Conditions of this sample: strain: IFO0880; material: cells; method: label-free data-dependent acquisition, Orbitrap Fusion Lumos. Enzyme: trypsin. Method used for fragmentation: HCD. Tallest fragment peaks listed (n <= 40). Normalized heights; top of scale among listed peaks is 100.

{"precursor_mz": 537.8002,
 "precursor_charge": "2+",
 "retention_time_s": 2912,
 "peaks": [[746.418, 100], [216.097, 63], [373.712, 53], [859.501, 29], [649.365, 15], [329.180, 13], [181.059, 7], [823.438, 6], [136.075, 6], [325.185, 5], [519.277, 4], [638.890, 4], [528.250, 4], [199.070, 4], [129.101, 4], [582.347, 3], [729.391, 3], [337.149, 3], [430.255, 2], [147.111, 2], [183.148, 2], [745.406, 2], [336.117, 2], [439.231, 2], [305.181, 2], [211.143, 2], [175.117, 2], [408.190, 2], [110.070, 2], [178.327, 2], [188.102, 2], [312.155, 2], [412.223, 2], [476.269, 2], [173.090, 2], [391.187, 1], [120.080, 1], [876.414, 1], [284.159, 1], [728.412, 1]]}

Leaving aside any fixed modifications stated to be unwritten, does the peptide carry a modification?
Negative.

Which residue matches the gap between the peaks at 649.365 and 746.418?
The difference is 97.053, which corresponds to proline (P), residue mass 97.053.

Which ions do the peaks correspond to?
746.418  y6
216.097  b2
373.712  y6^2
859.501  y7
649.365  y5
329.180  b3
136.075  Y immonium
325.185  y5^2
199.070  b2-NH3
729.391  y6-NH3
430.255  y7^2
183.148  int. LP-CO
439.231  y3
211.143  int. LP
175.117  y1
188.102  a2
312.155  b3-NH3
728.412  y6-H2O

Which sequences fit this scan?
SQLPPLTYR
Chance of being right: 0.98